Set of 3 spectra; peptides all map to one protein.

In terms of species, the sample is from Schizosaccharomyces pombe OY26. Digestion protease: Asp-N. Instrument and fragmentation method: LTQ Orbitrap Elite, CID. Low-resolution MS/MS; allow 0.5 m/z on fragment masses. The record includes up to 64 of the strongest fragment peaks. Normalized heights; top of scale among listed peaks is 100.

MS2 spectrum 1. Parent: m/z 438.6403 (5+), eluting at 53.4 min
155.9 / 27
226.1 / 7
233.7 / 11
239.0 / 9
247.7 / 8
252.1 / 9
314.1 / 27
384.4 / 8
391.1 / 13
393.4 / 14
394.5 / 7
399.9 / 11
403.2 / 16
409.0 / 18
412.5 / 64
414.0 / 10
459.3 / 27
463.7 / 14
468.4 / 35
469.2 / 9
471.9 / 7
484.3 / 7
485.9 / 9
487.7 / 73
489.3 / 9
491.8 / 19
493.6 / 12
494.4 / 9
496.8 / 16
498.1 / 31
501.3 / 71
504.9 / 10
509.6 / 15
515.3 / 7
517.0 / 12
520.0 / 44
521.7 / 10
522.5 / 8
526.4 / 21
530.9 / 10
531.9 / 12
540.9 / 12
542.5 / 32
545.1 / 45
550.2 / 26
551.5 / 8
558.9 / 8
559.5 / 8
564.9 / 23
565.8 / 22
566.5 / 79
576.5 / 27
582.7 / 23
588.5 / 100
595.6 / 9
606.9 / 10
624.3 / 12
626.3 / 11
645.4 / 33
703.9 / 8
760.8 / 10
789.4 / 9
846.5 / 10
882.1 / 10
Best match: DKLHANLC[Carbamidomethyl]RNRTLVAIGTH - 99%
Identified fragments: 588.5 is b15+++, 645.4 is b17+++, 542.5 is y14+++, 498.1 is y5, 314.1 is y3, 155.9 is y1, 846.5 is b14++, 882.1 is b15++, 247.7 is b4++, 226.1 is b2-H2O, 484.3 is y9++

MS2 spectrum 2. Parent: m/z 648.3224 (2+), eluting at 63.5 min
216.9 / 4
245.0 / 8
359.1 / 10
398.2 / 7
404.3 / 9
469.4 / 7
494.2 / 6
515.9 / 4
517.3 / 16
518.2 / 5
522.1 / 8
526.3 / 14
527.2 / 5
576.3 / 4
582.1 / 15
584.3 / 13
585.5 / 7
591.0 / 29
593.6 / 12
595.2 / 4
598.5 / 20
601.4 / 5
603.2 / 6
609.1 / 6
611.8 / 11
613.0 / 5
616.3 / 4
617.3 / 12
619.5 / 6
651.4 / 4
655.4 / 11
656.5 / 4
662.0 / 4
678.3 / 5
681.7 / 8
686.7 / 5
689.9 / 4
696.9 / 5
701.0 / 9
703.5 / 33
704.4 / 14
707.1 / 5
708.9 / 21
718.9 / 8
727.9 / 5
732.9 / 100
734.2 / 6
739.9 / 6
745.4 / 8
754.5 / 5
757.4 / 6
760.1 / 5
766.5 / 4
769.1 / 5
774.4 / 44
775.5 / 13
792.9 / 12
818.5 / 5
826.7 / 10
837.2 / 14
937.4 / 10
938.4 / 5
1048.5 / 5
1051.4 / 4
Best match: DENYAWLRKT - 99%
Identified fragments: 774.4 is y6, 703.5 is y5, 591.0 is y9++, 517.3 is y4, 704.4 is y5 isotope, 526.3 is y8++, 775.5 is y6 isotope, 937.4 is y7, 359.1 is b3, 404.3 is y3, 245.0 is b2, 522.1 is b4, 469.4 is y7++, 757.4 is y6-NH3, 494.2 is a4, 938.4 is y7 isotope, 1048.5 is b8, 518.2 is y4 isotope, 1051.4 is y8, 576.3 is b5-NH3

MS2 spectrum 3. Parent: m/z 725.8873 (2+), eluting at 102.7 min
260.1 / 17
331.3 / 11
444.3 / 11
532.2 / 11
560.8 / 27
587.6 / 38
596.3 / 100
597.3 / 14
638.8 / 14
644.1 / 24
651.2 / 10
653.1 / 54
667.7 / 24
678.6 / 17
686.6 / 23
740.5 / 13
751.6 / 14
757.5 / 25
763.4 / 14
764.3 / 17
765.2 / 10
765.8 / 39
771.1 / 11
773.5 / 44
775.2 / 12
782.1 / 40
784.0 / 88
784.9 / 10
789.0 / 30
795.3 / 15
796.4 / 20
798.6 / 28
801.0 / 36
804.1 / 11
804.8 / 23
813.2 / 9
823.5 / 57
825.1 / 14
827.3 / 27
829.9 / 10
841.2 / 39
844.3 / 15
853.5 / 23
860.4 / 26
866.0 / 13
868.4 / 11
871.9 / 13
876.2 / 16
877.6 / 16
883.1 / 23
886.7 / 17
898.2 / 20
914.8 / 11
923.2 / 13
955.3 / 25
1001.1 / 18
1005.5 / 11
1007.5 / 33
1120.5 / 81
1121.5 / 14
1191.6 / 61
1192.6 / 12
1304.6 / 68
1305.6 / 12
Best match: DPIRYQSFIALQ - 99%
Identified fragments: 596.3 is b10++, 1120.5 is b9, 1304.6 is b11, 1191.6 is b10, 653.1 is b11++, 773.5 is b6, 1007.5 is b8, 560.8 is b9++, 860.4 is b7, 260.1 is y2, 1121.5 is b9 isotope, 1305.6 is b11 isotope, 1192.6 is b10 isotope, 444.3 is y4

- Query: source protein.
  Phenylalanine--tRNA ligase beta subunit (frs1, O42849).

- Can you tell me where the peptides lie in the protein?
  DPIRYQSFIALQ (119-130), DKLHANLCRNRTLVAIGTH (131-149), DENYAWLRKT (411-420).

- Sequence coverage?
  41 of 589 amino acid residues (7%).